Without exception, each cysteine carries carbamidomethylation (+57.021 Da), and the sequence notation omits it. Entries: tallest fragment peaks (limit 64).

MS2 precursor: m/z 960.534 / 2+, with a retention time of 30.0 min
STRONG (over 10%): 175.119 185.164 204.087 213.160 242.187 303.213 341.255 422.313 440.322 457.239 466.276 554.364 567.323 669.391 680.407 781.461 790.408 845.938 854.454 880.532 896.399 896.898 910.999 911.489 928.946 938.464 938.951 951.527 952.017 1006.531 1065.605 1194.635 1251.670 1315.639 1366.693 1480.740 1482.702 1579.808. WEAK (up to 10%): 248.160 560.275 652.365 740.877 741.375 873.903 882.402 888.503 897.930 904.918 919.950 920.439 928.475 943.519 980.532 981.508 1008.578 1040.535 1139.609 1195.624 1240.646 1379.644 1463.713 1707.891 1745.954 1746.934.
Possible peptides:
1) VLKVNDGEGQVTLTYKR | 99%
Mods: none | Theoretical neutral mass: 1919.0476 Da | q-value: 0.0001 | Residues whose order the peaks leave open: none
Fragment matches:
y1: 175.12
a2: 185.16
b2: 213.16
LK internal: 242.19
y2: 303.21
b3: 341.26
b4-H2O: 422.31
b4: 440.32
KVND internal: 457.24
y3: 466.28
b5: 554.36
y4: 567.32
b6-NH3: 652.37
b6: 669.39
y5: 680.41
y13 2+: 740.88
y13 2+ M+1: 741.38
y6: 781.46
y14 2+: 790.41
y15-NH3 2+: 845.94
y15 2+: 854.45
y7: 880.53
y16 2+: 911.00
parent-H2O 2+: 951.53
parent-NH3 2+: 952.02
y8: 1008.58
b10: 1040.54
y9: 1065.61
b11: 1139.61
y10: 1194.64
b12: 1240.65
y11: 1251.67
y12: 1366.69
y13-NH3: 1463.71
y13: 1480.74
y14: 1579.81
y15: 1707.89
b16: 1745.95

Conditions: Digest: trypsin.